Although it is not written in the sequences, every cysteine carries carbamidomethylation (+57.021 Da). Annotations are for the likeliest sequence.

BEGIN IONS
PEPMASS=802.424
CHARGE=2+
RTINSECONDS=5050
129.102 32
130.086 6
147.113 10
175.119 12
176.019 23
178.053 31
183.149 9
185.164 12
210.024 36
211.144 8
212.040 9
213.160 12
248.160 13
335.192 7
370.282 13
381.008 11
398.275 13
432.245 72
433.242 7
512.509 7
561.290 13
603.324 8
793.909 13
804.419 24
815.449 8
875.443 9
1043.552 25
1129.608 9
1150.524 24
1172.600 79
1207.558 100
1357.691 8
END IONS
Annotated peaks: 129.102 (y1-H2O), 130.086 (y1-NH3), 147.113 (y1), 248.160 (y2), 335.192 (y3), 432.245 (y4), 561.290 (y5), 603.324 (y10 2+), 793.909 (prec-NH3 2+), 1043.552 (b9), 1172.600 (b10)
Candidate: SPVDRFIVEEPSTK
Est. probability: 99%
Modifications: none
Monoisotopic mass: 1602.8253 Da
Explained intensity: 42%
Bond coverage: 6 of 13
From protein: Phosphoenolpyruvate carboxykinase (ATP) (pckA, Q9HTZ7)
Protein positions: 46-59
Organism: Pseudomonas aeruginosa
Observed mass: 1602.833 Da

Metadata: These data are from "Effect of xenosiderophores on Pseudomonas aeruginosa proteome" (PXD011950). organism=Pseudomonas aeruginosa PAO1. Sample conditions: strain: PAO1; material: cell lysate; medium: iron-starvation medium. Digest: trypsin. Tandem mass spectra were obtained on Q Exactive.